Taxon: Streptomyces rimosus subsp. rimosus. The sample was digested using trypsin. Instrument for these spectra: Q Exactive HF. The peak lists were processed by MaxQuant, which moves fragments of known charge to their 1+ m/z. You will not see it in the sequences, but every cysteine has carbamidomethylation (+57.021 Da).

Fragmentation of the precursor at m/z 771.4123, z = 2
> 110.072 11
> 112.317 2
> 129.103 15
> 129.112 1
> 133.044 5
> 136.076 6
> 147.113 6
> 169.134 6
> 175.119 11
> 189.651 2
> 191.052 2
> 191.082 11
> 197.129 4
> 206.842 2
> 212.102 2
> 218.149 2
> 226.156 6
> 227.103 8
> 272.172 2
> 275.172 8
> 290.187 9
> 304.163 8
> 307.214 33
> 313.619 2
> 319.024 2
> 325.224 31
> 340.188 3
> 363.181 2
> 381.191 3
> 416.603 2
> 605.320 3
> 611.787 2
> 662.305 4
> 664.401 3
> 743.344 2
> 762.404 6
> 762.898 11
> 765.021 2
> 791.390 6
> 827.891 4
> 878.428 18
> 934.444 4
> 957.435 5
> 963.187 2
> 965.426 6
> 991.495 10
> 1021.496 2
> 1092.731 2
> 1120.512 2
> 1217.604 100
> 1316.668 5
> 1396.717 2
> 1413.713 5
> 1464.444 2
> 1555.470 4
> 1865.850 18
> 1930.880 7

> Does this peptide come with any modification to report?
No, none to report.

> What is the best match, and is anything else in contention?
KPVPEISGETTQGAK
Reliability: 0.99

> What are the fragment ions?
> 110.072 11 [?]
> 112.317 2 [?]
> 129.103 15 [y1-H2O+]
> 129.112 1 [?]
> 133.044 5 [?]
> 136.076 6 [?]
> 147.113 6 [y1+]
> 169.134 6 [internal PV-CO]
> 175.119 11 [?]
> 189.651 2 [?]
> 191.052 2 [?]
> 191.082 11 [?]
> 197.129 4 [internal PV]
> 206.842 2 [?]
> 212.102 2 [?]
> 218.149 2 [y2+]
> 226.156 6 [b2+]
> 227.103 8 [internal PE]
> 272.172 2 [?]
> 275.172 8 [y3+]
> 290.187 9 [?]
> 304.163 8 [?]
> 307.214 33 [b3-H2O+]
> 313.619 2 [?]
> 319.024 2 [?]
> 325.224 31 [b3+]
> 340.188 3 [internal PEI]
> 363.181 2 [?]
> 381.191 3 [?]
> 416.603 2 [?]
> 605.320 3 [y6+]
> 611.787 2 [?]
> 662.305 4 [?]
> 664.401 3 [b6+]
> 743.344 2 [?]
> 762.404 6 [precursor-H2O++]
> 762.898 11 [precursor-NH3++]
> 765.021 2 [?]
> 791.390 6 [y8+]
> 827.891 4 [?]
> 878.428 18 [y9+]
> 934.444 4 [?]
> 957.435 5 [?]
> 963.187 2 [?]
> 965.426 6 [?]
> 991.495 10 [y10+]
> 1021.496 2 [?]
> 1092.731 2 [?]
> 1120.512 2 [?]
> 1217.604 100 [y12+]
> 1316.668 5 [y13+]
> 1396.717 2 [y14-NH3+]
> 1413.713 5 [y14+]
> 1464.444 2 [?]
> 1555.470 4 [?]
> 1865.850 18 [?]
> 1930.880 7 [?]

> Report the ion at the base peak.
The signal at m/z 1217.604 is annotated y12+: the last 12 residues (PEISGETTQGAK), charge 1+.

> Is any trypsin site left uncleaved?
None present.

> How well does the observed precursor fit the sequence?
That is an error of +0.2 ppm, since the calculated m/z is 771.4121.

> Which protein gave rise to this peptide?
Thiol:disulfide interchange protein CycY (cycY, A0ABY3Z4K3), residues 62 to 76.